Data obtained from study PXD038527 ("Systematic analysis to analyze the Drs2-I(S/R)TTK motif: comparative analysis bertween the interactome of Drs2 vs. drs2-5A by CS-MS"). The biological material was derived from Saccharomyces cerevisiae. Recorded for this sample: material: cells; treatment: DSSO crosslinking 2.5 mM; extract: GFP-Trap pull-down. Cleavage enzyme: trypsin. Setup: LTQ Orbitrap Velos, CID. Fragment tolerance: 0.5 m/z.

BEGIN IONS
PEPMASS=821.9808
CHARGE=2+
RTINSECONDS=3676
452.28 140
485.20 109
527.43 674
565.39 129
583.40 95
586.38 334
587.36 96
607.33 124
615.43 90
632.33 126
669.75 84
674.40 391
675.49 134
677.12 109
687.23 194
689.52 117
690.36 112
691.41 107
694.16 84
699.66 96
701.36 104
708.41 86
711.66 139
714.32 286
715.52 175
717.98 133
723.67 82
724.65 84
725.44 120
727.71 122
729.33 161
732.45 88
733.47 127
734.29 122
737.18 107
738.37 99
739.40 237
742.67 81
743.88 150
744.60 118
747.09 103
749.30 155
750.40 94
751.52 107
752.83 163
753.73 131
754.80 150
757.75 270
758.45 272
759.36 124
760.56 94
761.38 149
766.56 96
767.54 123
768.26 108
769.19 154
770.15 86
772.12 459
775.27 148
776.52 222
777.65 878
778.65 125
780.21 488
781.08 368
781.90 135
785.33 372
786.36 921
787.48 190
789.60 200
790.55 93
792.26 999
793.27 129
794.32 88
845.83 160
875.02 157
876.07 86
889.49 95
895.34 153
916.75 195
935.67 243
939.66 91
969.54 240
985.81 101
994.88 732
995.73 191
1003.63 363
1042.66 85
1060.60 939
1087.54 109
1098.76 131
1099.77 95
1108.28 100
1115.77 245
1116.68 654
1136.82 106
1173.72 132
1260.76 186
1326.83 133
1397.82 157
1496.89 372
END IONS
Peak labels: y5 = 527.43, y6 = 674.40, y9 = 1003.63, y10 = 1060.60, y11 = 1173.72, y12 = 1260.76, y14^2 = 737.18, b6 = 583.40, b10 = 969.54, b11 = 1116.68, b13 = 1326.83, b14 = 1397.82, b15 = 1496.89, y10-H2O = 1042.66, b5-H2O = 452.28, b6-H2O = 565.39, y6+i = 675.49
Putative peptide: GIVLSLGSNQFPLAVK (99%)
PTMs: none
Monoisotopic mass: 1641.9454 Da
Error: +1.0 ppm
Cleavages seen: 10 of 15
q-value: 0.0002
Source protein: Alpha-1,3-mannosyltransferase MNN1 (MNN1, P39106)
Organism: Saccharomyces cerevisiae
Residues the ladder does not order: G1-I2, V3-L4, S8-Q10, P12-L13